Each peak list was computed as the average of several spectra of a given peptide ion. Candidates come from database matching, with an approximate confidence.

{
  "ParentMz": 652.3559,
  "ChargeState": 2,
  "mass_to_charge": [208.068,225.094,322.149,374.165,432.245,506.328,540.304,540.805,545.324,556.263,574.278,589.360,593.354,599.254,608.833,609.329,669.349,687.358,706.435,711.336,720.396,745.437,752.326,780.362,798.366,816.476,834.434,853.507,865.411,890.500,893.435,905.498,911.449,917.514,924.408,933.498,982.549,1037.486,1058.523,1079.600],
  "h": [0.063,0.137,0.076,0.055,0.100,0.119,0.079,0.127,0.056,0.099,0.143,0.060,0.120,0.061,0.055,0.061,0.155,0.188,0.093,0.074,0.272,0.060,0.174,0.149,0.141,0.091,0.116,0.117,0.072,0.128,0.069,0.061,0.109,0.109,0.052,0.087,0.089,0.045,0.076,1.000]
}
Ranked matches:
#1 SHPEFISLFVK (prob. 0.99)
Order taken from the database: V10-K11
Peak assignments:
y4: 506.33
y5: 593.35
y6: 706.44
y7: 853.51
y8: 982.55
y9: 1079.60
y9^2: 540.30
y10^2: 608.83
b2: 225.09
b3: 322.15
b6: 711.34
b7: 798.37
b8: 911.45
b9: 1058.52
b7-H2O: 780.36
b8-H2O: 893.44
internal PEF: 374.17
internal PEFIS: 574.28
internal PEFISL: 687.36
y10^2 13C: 609.33

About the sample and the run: Sample source (organism): Zea mays. Fragmentation technique: CID.